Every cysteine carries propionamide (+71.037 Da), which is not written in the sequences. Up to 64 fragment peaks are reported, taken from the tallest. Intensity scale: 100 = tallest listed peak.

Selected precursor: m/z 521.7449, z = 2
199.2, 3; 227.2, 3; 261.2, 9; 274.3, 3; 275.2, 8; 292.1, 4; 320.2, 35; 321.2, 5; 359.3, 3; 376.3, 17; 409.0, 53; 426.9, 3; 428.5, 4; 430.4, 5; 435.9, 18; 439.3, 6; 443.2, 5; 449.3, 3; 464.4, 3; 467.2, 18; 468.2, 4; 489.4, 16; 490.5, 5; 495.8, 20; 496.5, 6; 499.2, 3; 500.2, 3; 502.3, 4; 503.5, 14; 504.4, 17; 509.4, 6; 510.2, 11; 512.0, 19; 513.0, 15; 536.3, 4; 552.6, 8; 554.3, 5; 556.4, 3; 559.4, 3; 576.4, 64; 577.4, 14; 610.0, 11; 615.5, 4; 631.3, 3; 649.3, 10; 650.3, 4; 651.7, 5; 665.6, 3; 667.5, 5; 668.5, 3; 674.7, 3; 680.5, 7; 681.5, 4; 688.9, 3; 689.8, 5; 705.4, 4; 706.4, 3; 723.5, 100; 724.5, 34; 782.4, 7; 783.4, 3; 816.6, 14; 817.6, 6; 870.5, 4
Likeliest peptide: N(+0.98)GFFSIDNK [near certain]
Chemical formula: C47H67N11O16
Calculated monoisotopic mass: 1041.4767 Da
Intensity explained: 57%
Bonds covered: 6 of 8
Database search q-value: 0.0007
Source protein: Glutamine--tRNA ligase (glnS, Q188C8)
Location: 523-531
Measured neutral mass: 1041.475 Da
Order not fixed by the main ion series: N1-G2, N8-K9
Peak annotations:
199.2, 3 ?; 227.2, 3 ?; 261.2, 9 y2; 274.3, 3 ?; 275.2, 8 ?; 292.1, 4 a3; 320.2, 35 b3; 321.2, 5 ?; 359.3, 3 y3-NH3; 376.3, 17 y3; 409.0, 53 ?; 426.9, 3 ?; 428.5, 4 ?; 430.4, 5 ?; 435.9, 18 y7^2; 439.3, 6 a4; 443.2, 5 ?; 449.3, 3 b4-H2O; 464.4, 3 ?; 467.2, 18 b4; 468.2, 4 b4 isotope; 489.4, 16 y4; 490.5, 5 y4 isotope; 495.8, 20 ?; 496.5, 6 ?; 499.2, 3 ?; 500.2, 3 ?; 502.3, 4 ?; 503.5, 14 ?; 504.4, 17 ?; 509.4, 6 ?; 510.2, 11 ?; 512.0, 19 ?; 513.0, 15 ?; 536.3, 4 b5-H2O; 552.6, 8 ?; 554.3, 5 b5; 556.4, 3 ?; 559.4, 3 y5-NH3; 576.4, 64 y5; 577.4, 14 y5 isotope; 610.0, 11 ?; 615.5, 4 ?; 631.3, 3 ?; 649.3, 10 b6-H2O; 650.3, 4 ?; 651.7, 5 ?; 665.6, 3 ?; 667.5, 5 b6; 668.5, 3 b6 isotope; 674.7, 3 ?; 680.5, 7 ?; 681.5, 4 ?; 688.9, 3 ?; 689.8, 5 ?; 705.4, 4 y6-H2O; 706.4, 3 ?; 723.5, 100 y6; 724.5, 34 y6 isotope; 782.4, 7 b7; 783.4, 3 b7 isotope; 816.6, 14 ?; 817.6, 6 ?; 870.5, 4 y7

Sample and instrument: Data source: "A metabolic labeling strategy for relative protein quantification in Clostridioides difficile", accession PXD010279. The sample material stems from Clostridioides difficile 630. The study establishes 15N metabolic labeling for relative protein quantification in Clostridioides difficile 630Δerm. Cytosolic proteomes of cells grown in complex medium (BHI) and two minimal media (CDMM, CDCM), harvested in late exponential and early stationary phase in biological triplicates, were spiked with a 15N-labelled heavy standard and compared with label-free quantification (NSAF, LFQ). Cytosolic protein from sonicated cells, 14N sample mixed 1:1 with 15N heavy standard, SDS-PAGE with 10 gel slices, in-gel trypsin digestion, iRT peptides; nanoLC C18 80 min gradient, LTQ Orbitrap Velos Pro, top-20 DDA. Recorded for this sample: strain: 630Δerm; material: cells; extract: cytosolic protein fraction; medium: brain heart infusion (BHI) complex medium; time: late exponential phase; internal standard: 15N-labelled cells grown on 15N-CDCM. Cleaved with trypsin. The instrument in this experiment was LTQ Orbitrap Velos; ions were fragmented by CID. Fragment m/z values are accurate only to about 0.5.